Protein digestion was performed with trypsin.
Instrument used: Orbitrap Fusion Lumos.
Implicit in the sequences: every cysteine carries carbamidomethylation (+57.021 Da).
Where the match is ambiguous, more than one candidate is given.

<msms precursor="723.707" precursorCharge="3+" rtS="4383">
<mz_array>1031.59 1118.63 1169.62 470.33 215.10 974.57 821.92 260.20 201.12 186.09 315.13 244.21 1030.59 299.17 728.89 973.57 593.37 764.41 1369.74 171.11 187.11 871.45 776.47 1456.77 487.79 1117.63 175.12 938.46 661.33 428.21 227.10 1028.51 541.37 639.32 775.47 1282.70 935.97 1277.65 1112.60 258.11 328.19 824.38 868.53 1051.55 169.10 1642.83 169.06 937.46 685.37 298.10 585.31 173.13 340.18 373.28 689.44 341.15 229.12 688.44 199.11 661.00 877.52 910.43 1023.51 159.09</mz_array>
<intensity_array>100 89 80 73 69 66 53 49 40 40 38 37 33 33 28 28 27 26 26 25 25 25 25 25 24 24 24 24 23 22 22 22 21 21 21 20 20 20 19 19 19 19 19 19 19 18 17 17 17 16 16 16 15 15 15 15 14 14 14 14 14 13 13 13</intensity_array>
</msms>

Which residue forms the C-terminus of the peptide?
K, that is, lysine.

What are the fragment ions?
y2 +LK	260.20
y3 +I	373.28
y5 +GY	593.37
y7 +FK	868.53
y9 +DE	1112.60
y10 +G	1169.62
y10++	585.31
y11 +L	1282.70
y12 +S	1369.74
y12++	685.37
y13 +S	1456.77
y13++	728.89
y14++ +A	764.41
y15 +D	1642.83
y15++	821.92
y16++ +V	871.45
y17++ +E	935.97
y19++ +GQ	1028.51
b2 +IG	171.11
b3 +Q	299.17
b4 +E	428.21
GQE internal	315.13

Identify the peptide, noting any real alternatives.
IGQEVDASSLGDEFKGYILK (99%)
Probably co-isolated: VDLSGPTSFAPLIK (2+), giving b2 215.10, b3 328.19, y4 470.33, y5 541.37, y6 688.44, y7 775.47, y9 973.57, y10 1030.59, y11 1117.63